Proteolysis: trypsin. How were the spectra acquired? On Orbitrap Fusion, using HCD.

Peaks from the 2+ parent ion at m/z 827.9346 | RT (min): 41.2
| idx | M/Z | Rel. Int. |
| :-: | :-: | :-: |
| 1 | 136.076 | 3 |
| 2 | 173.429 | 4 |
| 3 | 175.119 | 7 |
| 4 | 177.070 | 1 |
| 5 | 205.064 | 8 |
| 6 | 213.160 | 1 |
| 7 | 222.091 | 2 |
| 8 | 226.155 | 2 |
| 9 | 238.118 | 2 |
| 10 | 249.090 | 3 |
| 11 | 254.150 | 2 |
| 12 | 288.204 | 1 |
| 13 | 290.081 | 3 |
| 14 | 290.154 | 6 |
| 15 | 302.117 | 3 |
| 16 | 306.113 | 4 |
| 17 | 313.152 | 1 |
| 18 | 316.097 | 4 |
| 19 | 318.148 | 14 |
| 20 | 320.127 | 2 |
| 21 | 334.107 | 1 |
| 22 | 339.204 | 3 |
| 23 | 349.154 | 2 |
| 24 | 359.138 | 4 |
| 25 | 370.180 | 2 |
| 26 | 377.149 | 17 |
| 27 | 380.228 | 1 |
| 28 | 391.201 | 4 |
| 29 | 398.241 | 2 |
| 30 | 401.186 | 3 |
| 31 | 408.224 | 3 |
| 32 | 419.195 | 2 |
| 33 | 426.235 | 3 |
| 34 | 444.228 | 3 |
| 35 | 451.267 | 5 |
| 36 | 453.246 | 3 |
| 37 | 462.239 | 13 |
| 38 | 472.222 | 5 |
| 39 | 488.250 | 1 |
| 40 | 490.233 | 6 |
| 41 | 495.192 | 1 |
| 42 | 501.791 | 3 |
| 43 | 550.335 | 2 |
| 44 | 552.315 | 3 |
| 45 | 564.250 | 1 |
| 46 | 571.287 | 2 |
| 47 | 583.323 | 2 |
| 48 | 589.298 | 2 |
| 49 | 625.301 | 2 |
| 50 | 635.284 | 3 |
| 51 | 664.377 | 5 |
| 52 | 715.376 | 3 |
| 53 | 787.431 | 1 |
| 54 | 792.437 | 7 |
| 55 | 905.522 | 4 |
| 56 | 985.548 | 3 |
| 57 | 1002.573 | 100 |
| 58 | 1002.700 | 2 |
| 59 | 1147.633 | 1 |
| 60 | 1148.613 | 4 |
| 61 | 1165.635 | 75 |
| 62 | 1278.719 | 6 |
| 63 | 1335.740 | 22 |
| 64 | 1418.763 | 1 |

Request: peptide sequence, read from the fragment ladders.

The precursor's neutral mass is 1653.855 Da, given m/z 827.9346 and charge 2+.

Stepping through the y ions from the C-terminus, beginning from water plus a proton (19.018):
y1 175.119: +156.101 = R
y2 288.204: +113.085 = L/I
y3 451.267: +163.063 = Y
y4 550.335: +99.068 = V
y5 664.377: +114.042 = N
y6 792.437: +128.060 = Q
y7 905.522: +113.085 = L/I
y8 1002.573: +97.051 = P
y9 1165.635: +163.062 = Y
y10 1278.719: +113.084 = L/I
y11 1335.740: +57.021 = G
From: last y ion; to: whole peptide (MH+); difference: 319.12 = an unread stretch

Beginning at a proton (1.007), read the b ions from the N-terminus:
b 320.127: +319.120 = an unread stretch
b 377.149: +57.022 = G
b 490.233: +113.084 = L/I

Combined: <319.120>GLYPLQNVYLR. These steps give only the mass of each gap. Each L may be isoleucine.

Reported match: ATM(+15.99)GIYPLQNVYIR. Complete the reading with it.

Gap 319.120 -> ATM(+15.99) (319.120)
Calculated mass 1653.855 Da; observed 1653.855 Da.

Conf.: 0.99
What each peak is:
136.08 → Imm-Y
175.12 → y1
177.07 → internal M(+15.99)G-CO
205.06 → internal M(+15.99)G
249.09 → internal TM(+15.99)
288.20 → y2
302.12 → b3-H2O
306.11 → internal TM(+15.99)G
313.15 → b4-CH4SO
318.15 → internal M(+15.99)GI
320.13 → b3
339.20 → internal PLQ
349.15 → a4
359.14 → b4-H2O
377.15 → b4
419.20 → internal TM(+15.99)GI
426.24 → b5-CH4SO
451.27 → y3
453.25 → internal PLQN
462.24 → a5
472.22 → b5-H2O
490.23 → b5
501.79 → y8++
550.34 → y4
552.32 → internal PLQNV
583.32 → y9++
589.30 → b6-CH4SO
635.28 → b6-H2O
664.38 → y5
715.38 → internal PLQNVY
792.44 → y6
905.52 → y7
985.55 → y8-NH3
1002.57 → y8
1148.61 → y9-NH3
1165.64 → y9
1278.72 → y10
1335.74 → y11